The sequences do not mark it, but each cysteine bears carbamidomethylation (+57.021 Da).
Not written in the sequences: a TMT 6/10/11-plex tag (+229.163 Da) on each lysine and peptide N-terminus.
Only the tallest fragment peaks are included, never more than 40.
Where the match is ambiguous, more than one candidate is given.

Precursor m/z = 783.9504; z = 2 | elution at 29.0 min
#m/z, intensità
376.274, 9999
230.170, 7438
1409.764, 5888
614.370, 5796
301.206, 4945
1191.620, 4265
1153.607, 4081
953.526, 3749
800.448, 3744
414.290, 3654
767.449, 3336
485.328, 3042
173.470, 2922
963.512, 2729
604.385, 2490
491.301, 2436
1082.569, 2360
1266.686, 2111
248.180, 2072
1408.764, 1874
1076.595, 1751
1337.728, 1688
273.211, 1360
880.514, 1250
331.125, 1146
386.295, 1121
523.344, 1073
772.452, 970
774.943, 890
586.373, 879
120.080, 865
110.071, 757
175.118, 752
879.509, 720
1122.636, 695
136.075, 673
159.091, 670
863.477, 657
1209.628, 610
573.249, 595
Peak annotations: 136.08 immonium Y, 159.09 immonium W, 230.17 intact tag, 273.21 a1, 301.21 b1, 376.27 y1, 386.30 a2, 414.29 b2, 485.33 b3, 491.30 y2, 586.37 y3-H2O, 604.39 y3, 614.37 b4, 767.45 y4, 772.45 a5, 774.94 parent-H2O++, 800.45 b5, 953.53 y5, 963.51 b6, 1076.60 b7, 1082.57 y6, 1153.61 y7, 1191.62 b8, 1266.69 y8
Suggested sequence: AIAEWYIDK (prob. 0.99)
PTMs: only the fixed ones
Monoisotopic mass: 1565.8859 Da
Precursor error: +0.2 ppm
Intensity explained: 76%
Bond coverage: 8 of 8
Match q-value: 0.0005
From protein: Glutaminase-like protein (CTHT_0062180, G0SE26)
Protein positions: 597-605
Taxon: Chaetomium thermophilum
Precursor neutral mass: 1565.886 Da

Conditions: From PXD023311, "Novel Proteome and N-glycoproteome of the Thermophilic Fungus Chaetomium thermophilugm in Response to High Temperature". The material is from Thermochaetoides thermophila. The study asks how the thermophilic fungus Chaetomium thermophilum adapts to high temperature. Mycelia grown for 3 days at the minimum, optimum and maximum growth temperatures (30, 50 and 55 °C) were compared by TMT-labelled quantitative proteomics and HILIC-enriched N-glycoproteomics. Conditions of this sample: strain: CGMCC 3.17990; material: mycelium; medium: CCM medium; time: 3 days growth; temperature: 30, 50 and 55 °C mixed in one TMT set; fraction: 5. Proteins were digested with trypsin. Spectra were acquired by HCD fragmentation; the instrument was Q Exactive Plus.